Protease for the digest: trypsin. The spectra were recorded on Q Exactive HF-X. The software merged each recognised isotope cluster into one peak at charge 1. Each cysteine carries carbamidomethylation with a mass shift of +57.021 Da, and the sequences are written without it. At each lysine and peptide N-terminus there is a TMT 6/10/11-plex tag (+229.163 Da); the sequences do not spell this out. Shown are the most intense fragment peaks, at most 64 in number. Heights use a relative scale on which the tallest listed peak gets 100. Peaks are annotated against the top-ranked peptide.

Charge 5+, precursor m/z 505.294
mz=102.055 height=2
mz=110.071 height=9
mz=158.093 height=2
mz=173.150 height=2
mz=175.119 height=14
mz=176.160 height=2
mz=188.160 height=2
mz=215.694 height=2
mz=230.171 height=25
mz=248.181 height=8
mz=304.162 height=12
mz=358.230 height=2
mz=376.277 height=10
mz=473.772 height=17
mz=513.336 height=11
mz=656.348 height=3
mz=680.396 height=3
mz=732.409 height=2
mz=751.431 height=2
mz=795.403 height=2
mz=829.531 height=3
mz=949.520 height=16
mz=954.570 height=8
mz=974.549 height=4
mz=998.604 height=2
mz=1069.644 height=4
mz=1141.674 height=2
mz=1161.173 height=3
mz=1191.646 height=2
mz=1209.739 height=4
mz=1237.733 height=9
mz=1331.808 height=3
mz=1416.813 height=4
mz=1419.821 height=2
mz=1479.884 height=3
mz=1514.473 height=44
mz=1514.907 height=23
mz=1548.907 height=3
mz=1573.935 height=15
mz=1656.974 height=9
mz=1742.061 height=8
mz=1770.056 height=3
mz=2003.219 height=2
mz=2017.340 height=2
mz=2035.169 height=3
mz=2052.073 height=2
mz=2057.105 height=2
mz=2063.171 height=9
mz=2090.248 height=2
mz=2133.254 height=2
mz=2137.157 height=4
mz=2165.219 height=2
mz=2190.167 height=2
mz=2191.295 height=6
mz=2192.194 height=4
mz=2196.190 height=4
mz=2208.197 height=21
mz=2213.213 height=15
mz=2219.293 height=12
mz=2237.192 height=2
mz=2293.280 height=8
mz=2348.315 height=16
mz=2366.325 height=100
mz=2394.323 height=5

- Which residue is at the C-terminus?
  R, arginine.

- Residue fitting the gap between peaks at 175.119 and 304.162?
  A gap of 129.043 fits glutamate (E), residue mass 129.043.

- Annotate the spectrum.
  175.12 = y_1 +R, 304.16 = y_2 +E, 974.55 = y_6, 1331.81 = y_7 +K, 1573.94 = y_9 +IE, 2133.25 = y_12 +KSD, 949.52 = b_4, 1191.65 = b_6 +IE, 1548.91 = b_7 +K, 2003.22 = b_9 +PK, 2090.25 = b_10 +S, 2219.29 = b_11 +E, 158.09 = y_1-NH3, 2191.30 = a_11, 102.06 = immonium E, 230.17 = cleaved tag

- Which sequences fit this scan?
  CKSDIEKPKSEER
How sure: 99%

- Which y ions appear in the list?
  y1, y2, y6, y7, y9 and y12.

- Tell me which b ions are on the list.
  b4, b6, b7, b9, b10 and b11.